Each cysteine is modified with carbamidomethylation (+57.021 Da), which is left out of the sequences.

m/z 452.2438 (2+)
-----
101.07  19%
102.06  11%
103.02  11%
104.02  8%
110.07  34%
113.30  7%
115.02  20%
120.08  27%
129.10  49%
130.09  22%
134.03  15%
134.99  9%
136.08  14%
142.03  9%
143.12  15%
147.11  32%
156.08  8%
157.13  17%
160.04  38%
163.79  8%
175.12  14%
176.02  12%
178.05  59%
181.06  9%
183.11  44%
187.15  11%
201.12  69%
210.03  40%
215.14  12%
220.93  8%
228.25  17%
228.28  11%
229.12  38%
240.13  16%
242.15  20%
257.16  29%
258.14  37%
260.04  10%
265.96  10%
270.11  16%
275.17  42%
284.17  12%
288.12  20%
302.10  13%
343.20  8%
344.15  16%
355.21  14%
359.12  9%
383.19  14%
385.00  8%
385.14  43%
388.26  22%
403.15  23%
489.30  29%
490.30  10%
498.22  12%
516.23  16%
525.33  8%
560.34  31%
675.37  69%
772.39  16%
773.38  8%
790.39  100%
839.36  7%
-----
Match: LDDATLQK (0.99)
PTMs: none
Formula: C38H66N10O15
Precursor error: +2.4 ppm
Intensity explained: 51%
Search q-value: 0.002
Measured neutral mass: 902.473 Da
Interpreted peaks:
147.11 → y1
275.17 → y2
388.26 → y3
489.30 → y4
560.34 → y5
675.37 → y6
790.39 → y7
229.12 → b2
344.15 → b3
516.23 → b5
129.10 → y1-H2O
130.09 → y1-NH3
257.16 → y2-H2O
258.14 → y2-NH3
772.39 → y7-H2O
498.22 → b5-H2O
201.12 → a2
270.11 → internal-DAT-H2O
288.12 → internal-DAT
302.10 → internal-DDA
403.15 → internal-DDAT
101.07 → imm Q

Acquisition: The sample under study is from Temnothorax nylanderi. The proteins were cleaved with trypsin. The measurements used Q Exactive HF as the mass spectrometer and HCD for fragmentation.